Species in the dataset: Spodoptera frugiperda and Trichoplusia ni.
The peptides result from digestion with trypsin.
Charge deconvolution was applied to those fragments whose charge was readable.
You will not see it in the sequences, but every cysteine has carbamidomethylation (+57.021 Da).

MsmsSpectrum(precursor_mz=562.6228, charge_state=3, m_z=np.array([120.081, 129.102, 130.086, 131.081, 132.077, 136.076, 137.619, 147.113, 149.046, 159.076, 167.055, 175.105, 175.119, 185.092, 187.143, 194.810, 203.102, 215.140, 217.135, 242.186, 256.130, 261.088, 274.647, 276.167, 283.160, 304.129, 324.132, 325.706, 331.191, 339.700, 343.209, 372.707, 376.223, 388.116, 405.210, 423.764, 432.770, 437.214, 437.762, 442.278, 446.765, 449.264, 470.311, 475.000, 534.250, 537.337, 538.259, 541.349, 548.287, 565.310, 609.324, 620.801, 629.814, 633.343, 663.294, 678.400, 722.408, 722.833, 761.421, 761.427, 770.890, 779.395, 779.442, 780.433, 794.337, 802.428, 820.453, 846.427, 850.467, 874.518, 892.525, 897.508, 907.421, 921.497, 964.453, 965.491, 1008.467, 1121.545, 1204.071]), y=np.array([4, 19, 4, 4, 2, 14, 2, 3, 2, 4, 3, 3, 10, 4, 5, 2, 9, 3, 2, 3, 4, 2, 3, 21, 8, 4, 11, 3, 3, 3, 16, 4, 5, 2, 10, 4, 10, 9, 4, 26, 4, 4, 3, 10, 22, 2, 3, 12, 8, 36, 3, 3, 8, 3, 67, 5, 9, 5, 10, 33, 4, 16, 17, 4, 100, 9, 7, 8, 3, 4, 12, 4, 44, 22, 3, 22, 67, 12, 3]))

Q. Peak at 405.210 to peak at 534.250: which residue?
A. They sit 129.040 apart, and that matches glutamate (E) (residue mass 129.043).

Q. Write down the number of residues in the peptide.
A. 14 residues in total.

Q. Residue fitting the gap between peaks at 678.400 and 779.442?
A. Subtraction gives 101.042, which matches the residue mass of threonine (T) (101.048).

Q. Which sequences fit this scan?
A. KLGEHLTIMEEETR
Certainty: firm, 99%
Other candidates: n/a

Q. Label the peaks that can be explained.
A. 175.12 = y1; 276.17 = y2; 405.21 = y3; 534.25 = y4; 663.29 = y5; 794.34 = y6; 907.42 = y7; 1008.47 = y8; 1121.55 = y9; 629.81 = y10++; 722.83 = y12++; 242.19 = b2; 565.31 = b5; 283.16 = b5++; 678.40 = b6; 339.70 = b6++; 779.44 = b7; 892.53 = b8; 446.77 = b8++; 620.80 = y10-H2O++; 548.29 = b5-NH3; 274.65 = b5-NH3++; 331.19 = b6-NH3++; 761.43 = b7-H2O; 874.52 = b8-H2O; 437.76 = b8-H2O++; 187.14 = LT-CO internal; 215.14 = LT internal; 261.09 = ME internal; 324.13 = GEH internal; 437.21 = LGEH internal

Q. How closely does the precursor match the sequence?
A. The calculated m/z comes out at 562.6224, for an error of +0.7 ppm.